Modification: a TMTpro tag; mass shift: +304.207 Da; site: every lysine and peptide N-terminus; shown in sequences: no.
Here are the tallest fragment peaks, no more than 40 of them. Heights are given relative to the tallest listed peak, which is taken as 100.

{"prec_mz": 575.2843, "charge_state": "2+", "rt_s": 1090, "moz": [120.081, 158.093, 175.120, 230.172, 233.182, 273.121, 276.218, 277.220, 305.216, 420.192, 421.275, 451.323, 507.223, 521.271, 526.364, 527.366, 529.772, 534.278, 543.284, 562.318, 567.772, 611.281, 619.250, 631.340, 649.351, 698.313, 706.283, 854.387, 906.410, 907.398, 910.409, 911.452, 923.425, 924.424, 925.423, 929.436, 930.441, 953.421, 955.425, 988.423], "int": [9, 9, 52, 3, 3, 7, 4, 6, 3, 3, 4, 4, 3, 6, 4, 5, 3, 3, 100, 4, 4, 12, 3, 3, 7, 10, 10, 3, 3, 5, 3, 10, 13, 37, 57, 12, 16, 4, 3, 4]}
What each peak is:
mz,ion
175.120,y1 +R
611.281,y5
698.313,y6 +S
158.093,y1-NH3
273.121,y2-NH3
420.192,y3-NH3
507.223,y4-NH3
521.271,b2-H2O
562.318,b3-CH4SO
649.351,b4-CH4SO
543.284,precursor-CH4SO^2
120.081,immonium F
305.216,cleaved tag
Potential peptides: {"M[Oxidation]SSSFDR": "99%"}
Modifications: oxidation on M1
Elemental formula: C41[13C]7H77N11[15N]2O17S
Calculated mass: 1148.5457 Da
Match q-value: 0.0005
Observed mass: 1148.554 Da
Order not shown by the fragments: S3-D6

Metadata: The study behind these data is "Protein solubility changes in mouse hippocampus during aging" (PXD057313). Source species: Mus musculus. The protease here was trypsin. Peptides were fragmented with HCD and the spectra were recorded on Orbitrap Exploris 480.